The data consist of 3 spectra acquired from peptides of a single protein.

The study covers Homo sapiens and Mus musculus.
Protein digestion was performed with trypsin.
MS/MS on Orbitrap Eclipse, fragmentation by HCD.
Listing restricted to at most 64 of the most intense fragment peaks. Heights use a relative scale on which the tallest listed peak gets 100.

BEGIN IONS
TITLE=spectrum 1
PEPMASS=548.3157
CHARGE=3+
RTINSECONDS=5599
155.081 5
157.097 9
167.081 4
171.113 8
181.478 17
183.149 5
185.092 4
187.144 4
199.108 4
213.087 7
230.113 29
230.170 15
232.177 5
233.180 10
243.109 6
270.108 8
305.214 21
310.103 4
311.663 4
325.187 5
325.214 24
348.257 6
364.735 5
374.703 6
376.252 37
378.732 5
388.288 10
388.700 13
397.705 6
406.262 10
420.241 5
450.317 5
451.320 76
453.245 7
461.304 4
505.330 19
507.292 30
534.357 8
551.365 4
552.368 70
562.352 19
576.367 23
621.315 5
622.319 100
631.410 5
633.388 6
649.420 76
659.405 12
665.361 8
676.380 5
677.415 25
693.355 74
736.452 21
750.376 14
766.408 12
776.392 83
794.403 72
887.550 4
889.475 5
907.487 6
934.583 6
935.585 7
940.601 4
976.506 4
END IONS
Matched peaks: 622.319 is b3, 776.392 is b5-H2O, 451.320 is y1, 649.420 is y3, 693.355 is b4, 794.403 is b5, 552.368 is y2, 376.252 is b1, 507.292 is b2, 325.214 is y3++, 305.214 is whole tag, 736.452 is y4, 766.408 is a5, 157.097 is int. SP-CO, 171.113 is int. PT-CO, 534.357 is y2-H2O, 665.361 is a4, 907.487 is b6, 348.257 is a1, 631.410 is y3-H2O, 889.475 is b6-H2O, 185.092 is int. SP, 199.108 is int. PT, 167.081 is int. SP-H2O, 976.506 is b7-H2O
Suggested sequence: (+304.21)-AMDATLSPTK(+304.21) (99%)

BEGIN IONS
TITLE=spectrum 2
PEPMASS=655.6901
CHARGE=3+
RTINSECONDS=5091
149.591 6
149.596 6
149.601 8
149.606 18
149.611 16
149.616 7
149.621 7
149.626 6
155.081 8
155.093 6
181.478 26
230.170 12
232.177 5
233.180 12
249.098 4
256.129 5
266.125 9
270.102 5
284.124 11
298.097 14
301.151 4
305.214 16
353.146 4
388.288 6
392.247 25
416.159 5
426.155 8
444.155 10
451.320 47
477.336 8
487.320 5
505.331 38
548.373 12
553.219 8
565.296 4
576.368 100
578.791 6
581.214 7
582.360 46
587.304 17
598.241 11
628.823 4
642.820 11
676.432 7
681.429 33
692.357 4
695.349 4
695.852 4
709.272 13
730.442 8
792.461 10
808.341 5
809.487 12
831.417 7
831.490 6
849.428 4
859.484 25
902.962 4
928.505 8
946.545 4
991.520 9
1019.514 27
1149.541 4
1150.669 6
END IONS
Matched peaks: 576.368 is b3, 451.320 is y1, 582.360 is y2, 505.331 is b2, 681.429 is y3, 1019.514 is b7, 859.484 is b6, 392.247 is b1, 305.214 is whole tag, 298.097 is int. C(+57.02)H, 709.272 is int. PGEC(+57.02)HQ, 809.487 is y4, 548.373 is a3, 642.820 is b9++, 284.124 is int. PGE, 792.461 is y4-NH3, 444.155 is int. PGEC(+57.02), 266.125 is int. HQ, 991.520 is a7, 730.442 is b5, 477.336 is a2, 426.155 is int. C(+57.02)HQ, 155.081 is int. PG, 581.214 is int. PGEC(+57.02)H, 578.791 is b8++, 831.490 is a6, 270.102 is int. C(+57.02)H-CO, 487.320 is b2-H2O, 695.852 is y9++ isotope, 946.545 is y5, 695.349 is y9++, 692.357 is b10++
Suggested sequence: (+304.21)-SLAPGEC(+57.02)HQVMK(+304.21) (99%)

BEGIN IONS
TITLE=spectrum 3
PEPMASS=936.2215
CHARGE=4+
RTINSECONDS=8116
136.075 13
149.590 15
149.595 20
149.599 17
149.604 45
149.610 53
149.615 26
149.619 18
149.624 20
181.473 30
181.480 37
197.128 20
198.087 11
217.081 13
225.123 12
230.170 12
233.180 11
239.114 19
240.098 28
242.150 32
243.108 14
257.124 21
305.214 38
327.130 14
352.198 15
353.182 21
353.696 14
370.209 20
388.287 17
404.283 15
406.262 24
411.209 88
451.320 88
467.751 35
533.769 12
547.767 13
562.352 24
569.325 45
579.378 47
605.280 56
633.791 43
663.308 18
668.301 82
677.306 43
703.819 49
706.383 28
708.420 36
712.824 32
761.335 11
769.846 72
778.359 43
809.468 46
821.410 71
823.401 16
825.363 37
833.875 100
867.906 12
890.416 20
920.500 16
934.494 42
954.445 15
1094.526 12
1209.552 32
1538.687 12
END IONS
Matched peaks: 833.875 is b12++, 411.209 is b4++, 451.320 is y1, 668.301 is b9-H2O++, 769.846 is b11++, 821.410 is b4, 605.280 is b7++, 703.819 is b10-H2O++, 579.378 is y2, 809.468 is y4, 569.325 is b2, 677.306 is b9++, 633.791 is b8++, 934.494 is b5, 305.214 is whole tag, 825.363 is b12-NH3++, 708.420 is y3, 467.751 is b5++, 1209.552 is b7, 242.150 is int. QL, 712.824 is b10++, 706.383 is b3, 406.262 is b1, 562.352 is y2-NH3, 257.124 is int. QQ, 370.209 is int. QLQ, 890.416 is b13++, 920.500 is y5-NH3, 954.445 is b14++, 353.696 is b3++, 243.108 is int. NQ, 217.081 is int. SE, 136.075 is immonium Y, 547.767 is b6++, 1094.526 is b6, 1538.687 is b11, 761.335 is b11-NH3++
Suggested sequence: (+304.21)-TYHDLC(+57.02)DGSANQLQQLQSELAQQTEQK(+304.21) (99%)

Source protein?
Microtubule-actin cross-linking factor 1, isoforms 1/2/3/4 (Macf1, Q9QXZ0, Mus musculus).